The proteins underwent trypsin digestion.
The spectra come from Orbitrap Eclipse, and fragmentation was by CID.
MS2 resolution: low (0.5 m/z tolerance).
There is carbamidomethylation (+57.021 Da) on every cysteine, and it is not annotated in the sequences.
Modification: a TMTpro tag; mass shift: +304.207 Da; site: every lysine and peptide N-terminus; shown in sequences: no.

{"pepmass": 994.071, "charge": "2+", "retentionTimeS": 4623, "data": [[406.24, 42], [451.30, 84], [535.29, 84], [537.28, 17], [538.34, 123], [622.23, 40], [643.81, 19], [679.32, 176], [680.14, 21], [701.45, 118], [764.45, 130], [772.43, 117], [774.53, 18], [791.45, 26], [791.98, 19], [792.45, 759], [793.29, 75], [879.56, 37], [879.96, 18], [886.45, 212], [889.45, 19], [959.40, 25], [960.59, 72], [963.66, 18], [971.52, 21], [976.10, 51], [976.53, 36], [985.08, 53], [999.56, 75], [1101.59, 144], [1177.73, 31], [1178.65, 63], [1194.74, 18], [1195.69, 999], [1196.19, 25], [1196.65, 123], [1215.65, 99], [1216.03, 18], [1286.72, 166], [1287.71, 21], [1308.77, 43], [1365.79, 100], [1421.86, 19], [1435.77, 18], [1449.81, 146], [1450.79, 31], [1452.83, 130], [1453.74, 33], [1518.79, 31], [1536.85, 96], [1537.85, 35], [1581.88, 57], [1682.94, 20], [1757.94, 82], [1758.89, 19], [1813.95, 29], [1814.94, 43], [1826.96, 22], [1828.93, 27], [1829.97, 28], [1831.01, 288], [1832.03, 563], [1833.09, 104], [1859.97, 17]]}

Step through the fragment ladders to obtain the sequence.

Precursor record: m/z 994.071 | charge 2+ | neutral mass 1986.127 Da.

The y series goes from the C-terminus, and its starting value is water plus a proton (19.018):
y1 451.30: +432.28 = K(+304.21)
y2 538.34: +87.04 = S
y3 701.45: +163.11 = Y
y4 772.43: +70.98 = A
y5 886.45: +114.02 = N
y6 999.56: +113.11 = L/I
y8 1195.69: +196.13 = a gap consistent with P + V
y9 1308.77: +113.08 = L/I
y10 1365.79: +57.02 = G
y11 1452.83: +87.04 = S
y12 1581.88: +129.05 = E
Step from the final y ion to the whole peptide (MH+): 405.25 = T with the terminal +304.21

From the N-terminus, the b series, with one proton (1.007) as its origin:
b1 406.24: +405.23 = T with the terminal +304.21
b2 535.29: +129.05 = E
b3 622.23: +86.94 = S
b4 679.32: +57.09 = G
b5 792.45: +113.13 = L/I
b6 889.45: +97.00 = P
b8 1101.59: +212.14 = a gap consistent with D + P, or L/I + V
b9 1215.65: +114.06 = N
b10 1286.72: +71.07 = A
b11 1449.81: +163.09 = Y
b12 1536.85: +87.04 = S
Spacing between the final b ion and MH+ minus water: 432.27 = K(+304.21)

Joining the ladders at b 889.45 and y 999.56: 99.13 = V

The spectrum is assigned to TESGLPVLNAYSK, calculated mass 1986.128 Da. The mass differences alone cannot distinguish L from I.

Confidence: firm, 99%
Fragment ions:
b1 406.24
y1 451.30
b2 535.29
y2 538.34
b3 622.23
b4 679.32
b4 iso1 680.14
y3 701.45
a5 764.45
y4 772.43
y12++ 791.45
b5 792.45
b5 iso1 793.29
y5 886.45
b6 889.45
a7 960.59
b7-NH3 971.52
precursor-H2O++ 985.08
y6 999.56
b8 1101.59
y8-H2O 1177.73
y8-NH3 1178.65
y8 1195.69
b9 1215.65
b10 1286.72
b10 iso1 1287.71
y9 1308.77
y10 1365.79
y11-NH3 1435.77
b11 1449.81
b11 iso1 1450.79
y11 1452.83
y11 iso1 1453.74
b12-H2O 1518.79
b12 1536.85
b12 iso1 1537.85
y12 1581.88